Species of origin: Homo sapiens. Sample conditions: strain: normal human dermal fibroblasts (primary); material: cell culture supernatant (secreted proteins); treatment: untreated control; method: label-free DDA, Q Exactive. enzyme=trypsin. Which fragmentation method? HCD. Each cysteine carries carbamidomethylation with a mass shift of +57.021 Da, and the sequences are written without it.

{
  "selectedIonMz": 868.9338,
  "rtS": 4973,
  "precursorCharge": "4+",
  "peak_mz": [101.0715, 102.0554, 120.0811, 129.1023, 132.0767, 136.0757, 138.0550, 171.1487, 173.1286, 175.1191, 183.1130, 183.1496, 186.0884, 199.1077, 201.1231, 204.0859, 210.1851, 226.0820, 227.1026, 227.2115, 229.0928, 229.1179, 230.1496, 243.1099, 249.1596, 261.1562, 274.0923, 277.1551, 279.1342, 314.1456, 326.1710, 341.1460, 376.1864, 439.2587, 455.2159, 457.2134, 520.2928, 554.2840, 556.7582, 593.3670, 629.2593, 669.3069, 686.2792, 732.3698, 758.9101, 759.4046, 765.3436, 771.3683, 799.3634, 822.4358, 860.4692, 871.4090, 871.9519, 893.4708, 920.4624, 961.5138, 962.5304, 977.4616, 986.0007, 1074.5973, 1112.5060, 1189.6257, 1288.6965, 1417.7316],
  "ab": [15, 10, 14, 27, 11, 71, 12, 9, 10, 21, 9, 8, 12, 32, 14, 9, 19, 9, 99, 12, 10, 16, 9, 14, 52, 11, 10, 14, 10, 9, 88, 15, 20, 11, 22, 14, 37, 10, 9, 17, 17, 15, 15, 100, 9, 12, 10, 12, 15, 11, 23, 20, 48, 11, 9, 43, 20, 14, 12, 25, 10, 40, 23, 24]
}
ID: YLPEVMGDGLANQINNPEVEVDITKPDMTIR with an M+1 precursor (strong, 85%)
Explained intensity: 72%
Bonds covered: 13 of 30
Protein: Glypican-1 (GPC1, P35052)
Location: 424-454
Protein's organism: Homo sapiens
Measured neutral mass: 3471.706 Da (M+1 peak)
Order not fixed by the main ion series: Y1-L2, P3-I14, P17-E18, P26-D27, M28-I30
Ions assigned:
101.0715	immonium Q
102.0554	immonium E
136.0757	immonium Y
175.1191	y1
186.0884	internal AN
199.1077	internal PE-28
201.1231	internal EV-28
227.1026	internal PE
229.0928	internal NN
229.1179	internal EV
230.1496	internal TK
243.1099	internal NQ
249.1596	a2
277.1551	b2
314.1456	internal ANQ
326.1710	internal PEV
341.1460	internal NPE
439.2587	internal LPEV
455.2159	internal PEVE
457.2134	internal PEVM
520.2928	y4
554.2840	internal PEVEV
629.2593	internal PEVMGD
669.3069	internal PEVEVD
732.3698	y6
758.9101	y13^2+
860.4692	y7
871.9519	y15^2+
920.4624	y16-17^2+
961.5138	y8
986.0007	y17^2+
1074.5973	y9
1189.6257	y10
1288.6965	y11
1417.7316	y12